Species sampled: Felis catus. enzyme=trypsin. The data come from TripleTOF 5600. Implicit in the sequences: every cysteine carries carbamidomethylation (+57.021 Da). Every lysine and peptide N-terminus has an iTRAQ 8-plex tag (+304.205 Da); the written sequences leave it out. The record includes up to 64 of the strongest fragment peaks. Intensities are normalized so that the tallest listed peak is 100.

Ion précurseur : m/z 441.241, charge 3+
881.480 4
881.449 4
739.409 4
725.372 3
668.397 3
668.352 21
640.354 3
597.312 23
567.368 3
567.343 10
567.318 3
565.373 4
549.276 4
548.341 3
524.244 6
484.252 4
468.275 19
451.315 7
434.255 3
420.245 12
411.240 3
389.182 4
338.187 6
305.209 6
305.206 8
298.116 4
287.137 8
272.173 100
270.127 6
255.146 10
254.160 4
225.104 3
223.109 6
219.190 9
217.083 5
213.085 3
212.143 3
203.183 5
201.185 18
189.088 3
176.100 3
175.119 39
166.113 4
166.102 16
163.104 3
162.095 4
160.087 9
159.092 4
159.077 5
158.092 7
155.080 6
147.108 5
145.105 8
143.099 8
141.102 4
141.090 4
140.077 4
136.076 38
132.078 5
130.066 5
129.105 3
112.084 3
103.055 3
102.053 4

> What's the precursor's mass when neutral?
A neutral mass of 1320.701 Da follows from (m/z − 1.00728) × 3.

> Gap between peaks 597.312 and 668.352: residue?
Measured gap 71.040 versus residue mass 71.037: a match to alanine (A).

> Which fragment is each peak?
102.05 is Imm-E, 136.08 is Imm-Y, 158.09 is y1-NH3, 175.12 is y1, 213.09 is internal PD, 254.16 is y2-H2O, 255.15 is y2-NH3, 272.17 is y2, 468.28 is b1, 484.25 is y4, 597.31 is b2, 640.35 is a3, 668.35 is b3

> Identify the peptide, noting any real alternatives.
YEAAVPDPR, probability 99%

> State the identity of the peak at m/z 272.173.
The ion y2 gives the peak at m/z 272.173; it corresponds to the last 2 residues (PR), charge 1+.

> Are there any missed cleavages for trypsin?
The peptide contains none.

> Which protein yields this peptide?
Beta-1,4-glucuronyltransferase 1 (B4GAT1, A0ABI8ARX9), residues 163 to 171.

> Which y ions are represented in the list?
y1, y2 and y4.